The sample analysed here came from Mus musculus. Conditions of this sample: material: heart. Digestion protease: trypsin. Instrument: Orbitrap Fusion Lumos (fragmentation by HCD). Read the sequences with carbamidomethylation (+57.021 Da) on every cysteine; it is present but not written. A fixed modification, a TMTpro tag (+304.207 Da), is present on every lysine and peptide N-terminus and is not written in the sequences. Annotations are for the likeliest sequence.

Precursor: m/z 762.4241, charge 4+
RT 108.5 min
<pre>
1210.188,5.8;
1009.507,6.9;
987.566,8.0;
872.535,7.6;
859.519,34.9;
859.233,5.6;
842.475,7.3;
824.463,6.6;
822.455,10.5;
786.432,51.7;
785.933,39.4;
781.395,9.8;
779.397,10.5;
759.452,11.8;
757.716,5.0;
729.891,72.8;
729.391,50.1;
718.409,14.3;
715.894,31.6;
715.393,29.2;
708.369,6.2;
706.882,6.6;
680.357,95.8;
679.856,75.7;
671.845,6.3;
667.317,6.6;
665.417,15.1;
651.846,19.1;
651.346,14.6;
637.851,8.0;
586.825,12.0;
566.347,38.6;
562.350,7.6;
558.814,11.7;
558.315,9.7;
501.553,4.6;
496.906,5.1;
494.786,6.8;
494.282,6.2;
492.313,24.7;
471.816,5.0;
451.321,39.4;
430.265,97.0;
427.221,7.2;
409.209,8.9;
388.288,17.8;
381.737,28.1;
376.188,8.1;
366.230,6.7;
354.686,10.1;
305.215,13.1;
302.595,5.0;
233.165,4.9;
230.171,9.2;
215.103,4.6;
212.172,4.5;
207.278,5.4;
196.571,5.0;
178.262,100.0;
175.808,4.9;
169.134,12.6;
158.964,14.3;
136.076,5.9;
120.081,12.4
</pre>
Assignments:
451.321 y1
566.347 y2
665.417 y3
381.737 y4++
859.519 y5
430.265 y5++
494.786 y6++
759.452 b4
872.535 b5
987.566 b6
494.282 b6++
558.315 b7++
586.825 b8++
651.346 b9++
679.856 b10++
729.391 b11++
785.933 b12++
842.475 b13++
215.103 internal VD
376.188 internal IFD
409.209 internal PPVD
120.081 F immonium
305.215 whole tag
558.814 b7++ 13C
651.846 b9++ 13C
680.357 b10++ 13C
729.891 b11++ 13C
786.432 b12++ 13C
Suggested sequence: FHGILDQGEGVLIIFDEPPVDK, 99%
Formula: C129[13C]14H222N28[15N]4O40
Mass error: +0.0 ppm
From protein: 26S proteasome non-ATPase regulatory subunit 11 (Psmd11, Q8BG32)
Protein positions: 374-395
Species: Mus musculus
Neutral mass: 3045.667 Da
Order not fixed by the main ion series: F1-I4, I14-D16